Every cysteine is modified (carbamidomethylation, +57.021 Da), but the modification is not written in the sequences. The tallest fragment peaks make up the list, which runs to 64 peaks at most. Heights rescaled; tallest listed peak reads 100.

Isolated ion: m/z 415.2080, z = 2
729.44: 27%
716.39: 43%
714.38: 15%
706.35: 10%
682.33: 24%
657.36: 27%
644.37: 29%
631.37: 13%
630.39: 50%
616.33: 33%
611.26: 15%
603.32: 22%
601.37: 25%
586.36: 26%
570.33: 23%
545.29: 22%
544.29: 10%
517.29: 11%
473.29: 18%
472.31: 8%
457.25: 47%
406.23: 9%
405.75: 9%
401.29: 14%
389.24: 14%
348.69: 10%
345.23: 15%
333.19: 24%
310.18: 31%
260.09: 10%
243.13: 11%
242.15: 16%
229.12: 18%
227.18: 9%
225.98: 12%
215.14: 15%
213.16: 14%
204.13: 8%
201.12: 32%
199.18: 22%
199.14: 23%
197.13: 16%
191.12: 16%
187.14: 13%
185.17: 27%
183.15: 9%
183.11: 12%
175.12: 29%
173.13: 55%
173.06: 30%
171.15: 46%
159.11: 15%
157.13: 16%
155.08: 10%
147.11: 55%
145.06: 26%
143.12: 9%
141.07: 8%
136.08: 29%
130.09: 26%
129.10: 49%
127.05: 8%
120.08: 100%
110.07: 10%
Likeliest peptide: DGSLFYK
Match probability: 0.99
Mods: none
Molecular formula: C39H56N8O12
Calculated mass: 828.4018 Da
Mass error: -0.4 ppm
Observed mass: 828.401 Da
Peaks accounted for: 120.08 is imm(F); 147.11 is y1; 129.10 is y1-H2O; 457.25 is y3; 310.18 is y2; 173.06 is b2; 136.08 is imm(Y); 657.36 is y5; 130.09 is y1-NH3; 145.06 is a2; 570.33 is y4; 714.38 is y6; 260.09 is b3; 348.69 is y6-H2O++

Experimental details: The sample was prepared from Scophthalmus maximus. Recorded for this sample: material: liver lipid droplets; time: 48 hours post-injection; treatment: PBS injection (control). Protease: trypsin. The instrument in this experiment was Q Exactive HF; ions were fragmented by HCD.